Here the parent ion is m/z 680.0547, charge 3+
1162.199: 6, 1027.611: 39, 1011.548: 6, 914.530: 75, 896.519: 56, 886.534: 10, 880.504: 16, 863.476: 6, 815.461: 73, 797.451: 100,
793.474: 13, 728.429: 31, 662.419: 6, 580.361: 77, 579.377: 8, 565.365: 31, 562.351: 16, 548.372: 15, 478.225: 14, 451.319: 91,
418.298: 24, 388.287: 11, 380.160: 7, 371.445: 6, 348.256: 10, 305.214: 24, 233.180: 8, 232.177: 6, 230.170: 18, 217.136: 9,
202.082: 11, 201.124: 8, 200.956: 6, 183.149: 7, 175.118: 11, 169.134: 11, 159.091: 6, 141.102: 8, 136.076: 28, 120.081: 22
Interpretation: (tmtpro)-LFYSVLMSNVEK(tmtpro)
Certainty: high, 99%
Also possible: none in contention
Theoretical neutral mass: 2037.1466 Da; Error: -2.1 ppm; Backbone bonds with an ion: 10 of 11; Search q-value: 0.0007; Source protein: NADP-dependent malic enzyme (Me1, P13697); Taxon: Rattus norvegicus; Neutral mass: 2037.142 Da; Stretches of unproven order: N9-V10
Peak assignments: 451.32 y1, 580.36 y2, 793.47 y4, 880.50 y5, 1011.55 y6, 418.30 b1, 565.37 b2, 728.43 b3, 815.46 b4, 914.53 b5, 1027.61 b6, 562.35 y2-H2O, 863.48 y5-NH3, 797.45 b4-H2O, 896.52 b5-H2O, 886.53 a5, 202.08 internal SN, 120.08 F immonium, 136.08 Y immonium, 305.21 cleaved tag

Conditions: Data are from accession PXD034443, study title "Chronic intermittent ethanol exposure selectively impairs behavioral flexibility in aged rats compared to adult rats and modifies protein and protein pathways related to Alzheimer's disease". The specimen is from Rattus norvegicus. The sample: material: hippocampus; time: aged (70 weeks old at start); extract: phosphopeptide enrichment; tmt mix: ethanol gavage and water gavage rats; fraction: 5. Enzyme used for proteolysis: trypsin. Spectra were acquired on Q Exactive HF.